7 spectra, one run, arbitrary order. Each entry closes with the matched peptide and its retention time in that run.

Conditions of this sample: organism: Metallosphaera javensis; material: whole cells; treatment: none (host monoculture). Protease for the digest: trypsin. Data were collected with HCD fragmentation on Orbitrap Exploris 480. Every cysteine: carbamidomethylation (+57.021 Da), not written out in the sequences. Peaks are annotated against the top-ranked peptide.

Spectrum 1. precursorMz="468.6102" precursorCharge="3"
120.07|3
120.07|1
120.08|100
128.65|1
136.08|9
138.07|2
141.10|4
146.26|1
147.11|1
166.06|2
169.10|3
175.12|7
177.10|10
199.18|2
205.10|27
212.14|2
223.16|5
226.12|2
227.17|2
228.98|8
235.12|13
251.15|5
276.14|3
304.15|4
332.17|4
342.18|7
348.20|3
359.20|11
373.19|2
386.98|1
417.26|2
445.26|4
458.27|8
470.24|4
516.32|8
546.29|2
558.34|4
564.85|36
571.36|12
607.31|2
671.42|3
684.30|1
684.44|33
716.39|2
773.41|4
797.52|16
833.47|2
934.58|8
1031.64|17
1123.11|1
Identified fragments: 120.08 -> imm F, 141.10 -> internal AP-CO, 169.10 -> internal AP, 175.12 -> y1, 177.10 -> a2, 199.18 -> internal II-CO, 205.10 -> b2, 223.16 -> internal HI-CO, 226.12 -> internal GAP, 227.17 -> internal II, 235.12 -> internal PH, 251.15 -> internal HI, 276.14 -> b3, 304.15 -> b6^2, 332.17 -> internal PPH, 342.18 -> y3-NH3, 348.20 -> internal PHI, 359.20 -> y3, 373.19 -> b4, 445.26 -> internal PPHI, 458.27 -> y4, 470.24 -> b5, 516.32 -> y9^2, 558.34 -> internal PPHII, 564.85 -> y10^2, 571.36 -> y5, 607.31 -> b6, 671.42 -> internal PPHIII, 684.44 -> y6, 797.52 -> y7, 833.47 -> b8, 934.58 -> y8, 1031.64 -> y9
Plausible peptides: {"FGAPPHIIIVPSR": "99%"}
tR = 45.1 min

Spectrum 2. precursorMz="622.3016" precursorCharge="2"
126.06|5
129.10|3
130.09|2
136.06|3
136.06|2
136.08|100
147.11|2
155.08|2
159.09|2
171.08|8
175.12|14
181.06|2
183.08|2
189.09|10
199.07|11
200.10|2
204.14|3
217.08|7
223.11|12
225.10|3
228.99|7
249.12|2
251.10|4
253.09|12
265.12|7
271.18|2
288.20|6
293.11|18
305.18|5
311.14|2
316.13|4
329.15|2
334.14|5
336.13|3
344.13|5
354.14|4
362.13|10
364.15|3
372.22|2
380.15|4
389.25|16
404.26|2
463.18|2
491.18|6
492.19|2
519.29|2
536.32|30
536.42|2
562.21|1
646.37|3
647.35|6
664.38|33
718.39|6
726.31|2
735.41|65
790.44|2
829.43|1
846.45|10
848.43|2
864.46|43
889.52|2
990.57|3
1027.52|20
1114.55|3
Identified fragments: 136.08 -> imm Y, 175.12 -> y1, 189.09 -> a2, 199.07 -> b2-H2O, 200.10 -> internal AQ, 217.08 -> b2, 223.11 -> internal SY-CO, 249.12 -> internal FT, 251.10 -> internal SY, 265.12 -> internal YE-CO, 271.18 -> y2-NH3, 288.20 -> y2, 293.11 -> internal YE, 311.14 -> internal EAQ-H2O, 329.15 -> internal EAQ, 362.13 -> b3-H2O, 364.15 -> internal YEA, 372.22 -> y3-NH3, 380.15 -> b3, 389.25 -> y3, 491.18 -> b4-H2O, 519.29 -> y4-NH3, 536.32 -> y4, 562.21 -> b5-H2O, 646.37 -> y5-H2O, 647.35 -> y5-NH3, 664.38 -> y5, 718.39 -> y6-NH3, 735.41 -> y6, 846.45 -> y7-H2O, 864.46 -> y7, 1027.52 -> y8, 1114.55 -> y9
Plausible peptides: {"ESYEAQFTIR": "99%"}
tR = 41.7 min

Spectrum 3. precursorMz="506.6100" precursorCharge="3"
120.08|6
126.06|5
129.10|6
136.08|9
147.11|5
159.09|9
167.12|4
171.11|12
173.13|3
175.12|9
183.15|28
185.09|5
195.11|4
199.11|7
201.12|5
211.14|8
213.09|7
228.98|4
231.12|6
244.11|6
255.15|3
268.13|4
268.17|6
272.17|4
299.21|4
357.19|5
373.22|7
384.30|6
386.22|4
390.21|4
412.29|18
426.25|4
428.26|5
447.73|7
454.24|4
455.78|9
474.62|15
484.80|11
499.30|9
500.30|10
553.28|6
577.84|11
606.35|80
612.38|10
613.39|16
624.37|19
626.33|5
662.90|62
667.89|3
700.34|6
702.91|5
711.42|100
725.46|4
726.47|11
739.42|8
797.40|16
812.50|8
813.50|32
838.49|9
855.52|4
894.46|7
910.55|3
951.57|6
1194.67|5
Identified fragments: 120.08 -> imm F, 129.10 -> y1-H2O, 136.08 -> imm Y, 147.11 -> y1, 159.09 -> imm W, 299.21 -> b3, 384.30 -> a4, 390.21 -> y3, 412.29 -> b4, 447.73 -> y7^2, 553.28 -> y4, 606.35 -> b6-H2O, 624.37 -> b6, 700.34 -> y5, 797.40 -> y6, 894.46 -> y7
Plausible peptides: {"KGLIPDPPFYGWK": "99%"}
tR = 60.5 min

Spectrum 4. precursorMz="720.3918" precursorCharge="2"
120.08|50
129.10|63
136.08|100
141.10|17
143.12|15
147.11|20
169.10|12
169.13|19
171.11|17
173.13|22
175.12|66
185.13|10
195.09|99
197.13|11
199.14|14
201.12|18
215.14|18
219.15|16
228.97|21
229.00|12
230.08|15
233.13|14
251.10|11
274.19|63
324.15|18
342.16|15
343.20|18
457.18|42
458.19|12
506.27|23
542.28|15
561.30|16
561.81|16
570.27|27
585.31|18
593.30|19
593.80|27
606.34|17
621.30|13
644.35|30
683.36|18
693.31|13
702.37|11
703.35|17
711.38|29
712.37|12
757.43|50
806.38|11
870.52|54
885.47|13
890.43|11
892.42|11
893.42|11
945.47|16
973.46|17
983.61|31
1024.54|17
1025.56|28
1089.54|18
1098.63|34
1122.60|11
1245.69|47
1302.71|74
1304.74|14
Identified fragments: 120.08 -> imm F, 143.12 -> internal VA-CO, 171.11 -> internal VA, 175.12 -> y1, 185.13 -> internal IA, 195.09 -> b2, 324.15 -> b3-H2O, 342.16 -> b3, 457.18 -> b4, 542.28 -> a5, 570.27 -> b5, 644.35 -> y6, 683.36 -> b6, 711.38 -> parent-H2O^2, 757.43 -> y7, 870.52 -> y8, 1098.63 -> y10, 1245.69 -> y11, 1302.71 -> y12
Plausible peptides: {"HGFDIIIANNVAR": "99%"}
tR = 46.7 min

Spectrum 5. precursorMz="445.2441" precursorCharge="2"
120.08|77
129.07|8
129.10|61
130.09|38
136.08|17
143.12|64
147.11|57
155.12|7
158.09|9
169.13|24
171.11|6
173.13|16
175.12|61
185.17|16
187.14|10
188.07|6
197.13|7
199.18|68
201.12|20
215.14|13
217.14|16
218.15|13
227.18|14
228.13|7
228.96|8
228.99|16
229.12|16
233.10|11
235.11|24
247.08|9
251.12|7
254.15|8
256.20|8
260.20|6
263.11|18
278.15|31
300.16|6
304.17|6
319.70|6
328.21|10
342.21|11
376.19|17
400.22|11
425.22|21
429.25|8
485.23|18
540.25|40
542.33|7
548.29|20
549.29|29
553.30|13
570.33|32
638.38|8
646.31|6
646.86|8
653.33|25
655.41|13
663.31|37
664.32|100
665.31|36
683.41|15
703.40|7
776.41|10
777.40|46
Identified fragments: 158.09 -> y1-NH3, 175.12 -> y1, 199.18 -> a2, 227.18 -> b2, 304.17 -> y2, 342.21 -> b3, 400.22 -> y3-NH3, 548.29 -> y4, 663.31 -> y5, 776.41 -> y6
Plausible peptides: {"LLDMLER": "95%"}
tR = 47.0 min

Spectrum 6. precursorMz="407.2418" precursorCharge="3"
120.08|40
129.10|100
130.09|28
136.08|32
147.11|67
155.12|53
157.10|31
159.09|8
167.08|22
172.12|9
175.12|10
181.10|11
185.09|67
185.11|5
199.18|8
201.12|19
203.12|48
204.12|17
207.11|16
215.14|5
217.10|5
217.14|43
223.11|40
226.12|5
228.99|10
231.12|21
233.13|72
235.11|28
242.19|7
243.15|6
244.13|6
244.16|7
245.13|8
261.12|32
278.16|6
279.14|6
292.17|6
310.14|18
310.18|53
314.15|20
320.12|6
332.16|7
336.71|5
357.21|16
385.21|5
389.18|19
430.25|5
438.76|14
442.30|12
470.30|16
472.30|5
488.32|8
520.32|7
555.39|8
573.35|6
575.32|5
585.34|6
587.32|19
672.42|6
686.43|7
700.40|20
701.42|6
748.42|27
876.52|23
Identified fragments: 129.10 -> y1-H2O, 130.09 -> y1-NH3, 136.08 -> imm Y, 147.11 -> y1, 203.12 -> a2, 204.12 -> y3^2, 231.12 -> b2, 292.17 -> y2-H2O, 310.18 -> y2, 357.21 -> internal IKD, 430.25 -> y7-NH3^2, 438.76 -> y7^2, 470.30 -> internal IKDL, 472.30 -> b4, 520.32 -> y4, 587.32 -> b5, 700.40 -> b6, 748.42 -> y6, 876.52 -> y7
Plausible peptides: {"VMIKDLLPYK": "99%"}
tR = 48.9 min

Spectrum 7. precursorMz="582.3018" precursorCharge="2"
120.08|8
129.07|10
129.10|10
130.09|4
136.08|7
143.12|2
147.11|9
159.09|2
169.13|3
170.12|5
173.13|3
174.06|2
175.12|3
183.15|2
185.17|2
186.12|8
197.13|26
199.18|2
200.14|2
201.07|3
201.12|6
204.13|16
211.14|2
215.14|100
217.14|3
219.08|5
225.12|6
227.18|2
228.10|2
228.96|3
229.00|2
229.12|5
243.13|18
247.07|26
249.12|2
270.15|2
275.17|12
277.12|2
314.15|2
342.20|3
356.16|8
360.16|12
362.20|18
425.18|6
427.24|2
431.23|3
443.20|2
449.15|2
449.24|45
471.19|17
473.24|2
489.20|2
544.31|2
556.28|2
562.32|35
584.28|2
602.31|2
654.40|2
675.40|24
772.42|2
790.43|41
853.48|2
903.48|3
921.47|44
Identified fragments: 129.07 -> internal AG, 129.10 -> y1-H2O, 130.09 -> y1-NH3, 147.11 -> y1, 173.13 -> internal LS-CO, 186.12 -> y2-H2O, 199.18 -> internal LL-CO, 201.12 -> internal LS, 204.13 -> y2, 215.14 -> a2, 219.08 -> internal MD-CO, 225.12 -> y5^2, 227.18 -> internal LL, 229.12 -> internal DL, 243.13 -> b2, 247.07 -> internal MD, 275.17 -> y3, 342.20 -> internal DLL, 356.16 -> b3-H2O, 360.16 -> internal IMD, 362.20 -> y4, 431.23 -> y5-H2O, 449.24 -> y5, 471.19 -> b4-H2O, 473.24 -> internal IMDL, 489.20 -> b4, 544.31 -> y6-H2O, 562.32 -> y6, 584.28 -> b5-H2O, 675.40 -> y7, 772.42 -> y8-H2O, 790.43 -> y8, 921.47 -> y9
Plausible peptides: {"EIMDLLSSAGK": "99%"}
tR = 57.4 min